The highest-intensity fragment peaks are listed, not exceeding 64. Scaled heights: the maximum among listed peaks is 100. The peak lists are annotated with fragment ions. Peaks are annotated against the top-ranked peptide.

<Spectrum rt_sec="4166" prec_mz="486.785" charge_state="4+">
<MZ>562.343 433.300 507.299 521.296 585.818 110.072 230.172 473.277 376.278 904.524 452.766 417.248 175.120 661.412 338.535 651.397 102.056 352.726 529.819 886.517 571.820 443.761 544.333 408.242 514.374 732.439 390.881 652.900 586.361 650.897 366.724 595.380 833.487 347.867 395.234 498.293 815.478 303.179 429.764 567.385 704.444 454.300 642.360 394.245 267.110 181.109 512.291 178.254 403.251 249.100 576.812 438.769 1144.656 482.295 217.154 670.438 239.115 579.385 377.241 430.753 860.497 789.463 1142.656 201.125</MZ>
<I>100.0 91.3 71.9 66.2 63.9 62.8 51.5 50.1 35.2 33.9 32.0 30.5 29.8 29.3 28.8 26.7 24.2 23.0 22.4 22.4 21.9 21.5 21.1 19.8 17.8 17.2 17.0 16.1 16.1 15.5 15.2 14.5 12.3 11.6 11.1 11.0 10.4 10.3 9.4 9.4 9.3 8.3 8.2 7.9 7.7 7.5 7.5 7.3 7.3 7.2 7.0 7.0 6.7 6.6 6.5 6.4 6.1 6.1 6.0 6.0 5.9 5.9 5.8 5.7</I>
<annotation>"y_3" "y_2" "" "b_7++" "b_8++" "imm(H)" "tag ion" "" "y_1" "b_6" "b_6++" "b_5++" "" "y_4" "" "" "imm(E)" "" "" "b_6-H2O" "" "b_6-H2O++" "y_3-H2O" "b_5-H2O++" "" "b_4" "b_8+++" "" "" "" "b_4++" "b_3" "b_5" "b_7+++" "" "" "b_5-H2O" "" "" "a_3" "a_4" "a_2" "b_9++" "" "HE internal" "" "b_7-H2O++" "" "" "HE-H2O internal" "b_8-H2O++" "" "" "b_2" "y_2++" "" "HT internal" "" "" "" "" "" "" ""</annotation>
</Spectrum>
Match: (tmt)-H(ox)VLHTAHELVEGK(tmt), leaning, 70%
Measured neutral mass: 1943.111 Da

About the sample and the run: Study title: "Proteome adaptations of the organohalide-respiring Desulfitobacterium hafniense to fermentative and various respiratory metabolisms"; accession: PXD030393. The analysed material came from Desulfitobacterium hafniense DCB-2. Sample details: strain: DCB-2; material: cells; extract: OFF-Gel peptide fraction; fraction: 07. The protein sample was treated with trypsin for digestion. Acquired on Orbitrap Fusion Lumos with HCD.